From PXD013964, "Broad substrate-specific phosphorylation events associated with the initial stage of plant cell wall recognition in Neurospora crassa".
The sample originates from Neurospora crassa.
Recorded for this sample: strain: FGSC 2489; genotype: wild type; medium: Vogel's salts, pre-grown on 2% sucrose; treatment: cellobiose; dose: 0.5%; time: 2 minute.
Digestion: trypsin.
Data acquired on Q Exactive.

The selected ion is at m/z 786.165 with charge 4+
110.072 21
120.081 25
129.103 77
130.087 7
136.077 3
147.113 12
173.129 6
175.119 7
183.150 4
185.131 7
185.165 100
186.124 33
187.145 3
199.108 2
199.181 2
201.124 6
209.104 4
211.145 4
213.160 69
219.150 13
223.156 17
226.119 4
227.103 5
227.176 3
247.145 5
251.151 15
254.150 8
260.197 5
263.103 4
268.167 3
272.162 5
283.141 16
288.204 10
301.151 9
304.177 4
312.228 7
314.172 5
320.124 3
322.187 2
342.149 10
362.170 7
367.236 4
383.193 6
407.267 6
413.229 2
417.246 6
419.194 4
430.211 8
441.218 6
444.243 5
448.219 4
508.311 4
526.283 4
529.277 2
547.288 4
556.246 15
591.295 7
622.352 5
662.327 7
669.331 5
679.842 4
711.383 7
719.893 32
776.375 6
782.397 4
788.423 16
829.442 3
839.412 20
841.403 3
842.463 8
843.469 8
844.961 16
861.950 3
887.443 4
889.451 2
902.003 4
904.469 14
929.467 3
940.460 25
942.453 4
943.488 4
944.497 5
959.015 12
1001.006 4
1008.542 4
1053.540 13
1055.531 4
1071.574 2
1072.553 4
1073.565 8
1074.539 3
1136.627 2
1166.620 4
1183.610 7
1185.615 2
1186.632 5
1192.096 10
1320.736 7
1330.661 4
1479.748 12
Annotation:
- 147.113: y1 +K
- 260.197: y2 +L
- 407.267: y3 +F
- 508.311: y4 +T
- 622.352: y5 +N
- 782.397: y6 +C(cam)
- 839.412: y7 +G
- 940.460: y8 +T
- 1053.540: y9 +L
- 1166.620: y10 +L
- 1479.748: y13 +PES
- 1001.006: y18(2+)
- 1192.096: y22(2+)
- 213.160: b2 +VI
- 312.228: b3 +V
- 129.103: y1-H2O
- 130.087: y1-NH3
- 1183.610: y22-NH3(2+)
- 185.165: a2
- 254.150: int. LTG-H2O
- 268.167: int. PGI
- 272.162: int. LTG
- 301.151: int. DGK
- 320.124: int. FDG
- 362.170: int. VFD
- 383.193: int. PGID
- 419.194: int. VFDG
- 448.219: int. FDGK
- 110.072: immonium H
- 120.081: immonium F
Peptide call: VIVFDGKPGIDAHANKPESLLTGC(cam)NTFLK
How sure: secure, 99%
Mods: carbamidomethylation on C24; Calculated mass: 3140.6329 Da; Intensity explained: 51%; From protein: Translation initiation factor RLI1 (NCU03061, Q7SD02); Protein positions: 535-563